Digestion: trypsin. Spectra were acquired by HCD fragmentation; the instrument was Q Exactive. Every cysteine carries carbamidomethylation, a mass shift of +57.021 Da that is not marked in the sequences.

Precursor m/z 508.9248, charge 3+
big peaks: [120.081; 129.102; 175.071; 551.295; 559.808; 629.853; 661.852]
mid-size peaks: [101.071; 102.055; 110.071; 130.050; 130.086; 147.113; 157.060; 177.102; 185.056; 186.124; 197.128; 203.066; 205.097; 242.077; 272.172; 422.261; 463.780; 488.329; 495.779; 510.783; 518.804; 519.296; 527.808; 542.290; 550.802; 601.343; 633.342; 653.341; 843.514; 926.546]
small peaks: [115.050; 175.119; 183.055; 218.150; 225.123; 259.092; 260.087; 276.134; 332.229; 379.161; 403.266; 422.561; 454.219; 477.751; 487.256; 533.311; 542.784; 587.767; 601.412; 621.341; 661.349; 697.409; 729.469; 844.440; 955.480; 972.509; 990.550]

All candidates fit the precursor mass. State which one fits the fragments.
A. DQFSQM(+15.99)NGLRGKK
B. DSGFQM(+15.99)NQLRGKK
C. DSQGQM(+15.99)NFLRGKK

It's B: DSGFQM(+15.99)NQLRGKK. b and y ion matches: 4 for A, 14 for B and 6 for C.

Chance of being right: 0.99
Ions assigned: y1 at 147.113, y3 at 332.229, y4 at 488.329, y5 at 601.412, y6 at 729.469, y7 at 843.514, y7++ at 422.261, y8 at 990.550, y8++ at 495.779, y9++ at 559.808, y10++ at 633.342, y10+++ at 422.561, y11++ at 661.852, b2 at 203.066, b3 at 260.087, y1-H2O at 129.102, y1-NH3 at 130.086, y8-CH4SO at 926.546, y8-CH4SO++ at 463.780, y9-CH4SO++ at 527.808, y9-NH3++ at 551.295, y10-CH4SO++ at 601.343, y11-CH4SO++ at 629.853, y11-NH3++ at 653.341, b2-H2O at 185.056, b3-H2O at 242.077, a2 at 175.071, internal-GF-CO at 177.102, internal-GK at 186.124, internal-GF at 205.097, internal-FQ at 276.134, immonium Q at 101.071, immonium F at 120.081